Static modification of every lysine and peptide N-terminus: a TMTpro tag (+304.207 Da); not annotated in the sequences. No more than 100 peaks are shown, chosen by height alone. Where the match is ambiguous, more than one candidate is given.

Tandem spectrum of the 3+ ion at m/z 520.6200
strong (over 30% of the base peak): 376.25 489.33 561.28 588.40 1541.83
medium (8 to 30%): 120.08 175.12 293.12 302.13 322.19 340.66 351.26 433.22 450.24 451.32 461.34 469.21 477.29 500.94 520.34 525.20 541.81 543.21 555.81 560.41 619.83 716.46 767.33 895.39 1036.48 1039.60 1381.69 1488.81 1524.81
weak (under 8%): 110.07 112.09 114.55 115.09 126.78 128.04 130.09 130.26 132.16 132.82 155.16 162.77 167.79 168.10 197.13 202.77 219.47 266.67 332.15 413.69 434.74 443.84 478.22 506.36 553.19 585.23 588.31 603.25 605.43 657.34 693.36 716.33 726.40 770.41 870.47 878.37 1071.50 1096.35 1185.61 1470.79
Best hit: ALVQQLEQFR plus an aluminium ion in place of three protons (+23.958 Da), site not determined, fairly high
Neutral mass: 1558.838 Da
Fragment annotation: b(2) 489.33; b(1) 376.25; b(3) 588.40; y(4)-H2O++ 293.12; y(3)-NH3 433.22; y(4)++ 302.13; y(3) 450.24; y(1) 175.12; y(2) 322.19; b(4) 716.46; immonium F 120.08; a(2) 461.34; a(3) 560.41; y(5) 716.33; y(4)-H2O 585.23; y(7)-NH3++ 478.22; y(4) 603.25; y(6)-H2O++ 413.69; immonium R-NH3 112.09

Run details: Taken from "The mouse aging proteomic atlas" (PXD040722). The biological material was derived from Mus musculus. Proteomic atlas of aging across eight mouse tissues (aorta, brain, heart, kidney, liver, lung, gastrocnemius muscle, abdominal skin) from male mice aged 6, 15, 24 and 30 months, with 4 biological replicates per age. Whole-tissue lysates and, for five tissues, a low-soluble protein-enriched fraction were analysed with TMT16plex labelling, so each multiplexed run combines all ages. Experimental condition: strain: C57BL/6J; genotype: wild type; mixed in run: ages 6, 15, 24 and 30 months. Cleaved with trypsin. The instrument in this experiment was Orbitrap Fusion Lumos.